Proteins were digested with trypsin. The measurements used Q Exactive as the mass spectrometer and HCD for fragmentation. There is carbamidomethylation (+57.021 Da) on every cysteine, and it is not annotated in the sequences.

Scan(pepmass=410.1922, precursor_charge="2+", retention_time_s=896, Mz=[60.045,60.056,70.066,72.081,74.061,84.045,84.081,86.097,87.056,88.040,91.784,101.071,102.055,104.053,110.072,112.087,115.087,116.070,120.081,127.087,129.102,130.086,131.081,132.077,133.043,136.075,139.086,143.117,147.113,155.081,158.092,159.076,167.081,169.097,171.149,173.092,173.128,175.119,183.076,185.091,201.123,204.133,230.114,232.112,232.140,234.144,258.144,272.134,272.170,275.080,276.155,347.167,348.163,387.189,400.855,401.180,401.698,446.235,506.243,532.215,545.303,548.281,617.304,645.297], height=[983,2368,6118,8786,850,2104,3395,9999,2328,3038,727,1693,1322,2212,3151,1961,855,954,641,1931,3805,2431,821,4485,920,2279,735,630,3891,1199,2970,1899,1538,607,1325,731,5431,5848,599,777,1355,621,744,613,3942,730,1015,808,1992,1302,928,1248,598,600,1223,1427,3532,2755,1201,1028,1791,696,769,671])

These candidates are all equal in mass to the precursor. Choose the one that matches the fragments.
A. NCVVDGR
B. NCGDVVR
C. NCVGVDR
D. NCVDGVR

Answer: A (NCVVDGR). Matched fragment ions of the b and y series: 6 for A, 3 for B, 4 for C and 4 for D.

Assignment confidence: 99%
Marked peaks: 72.081 -> immonium V | 87.056 -> a1 | 88.040 -> immonium D | 112.087 -> immonium R-NH3 | 133.043 -> immonium C(cam) | 158.092 -> y1-NH3 | 175.119 -> y1 | 232.140 -> y2 | 275.080 -> b2 | 347.167 -> y3 | 446.235 -> y4 | 545.303 -> y5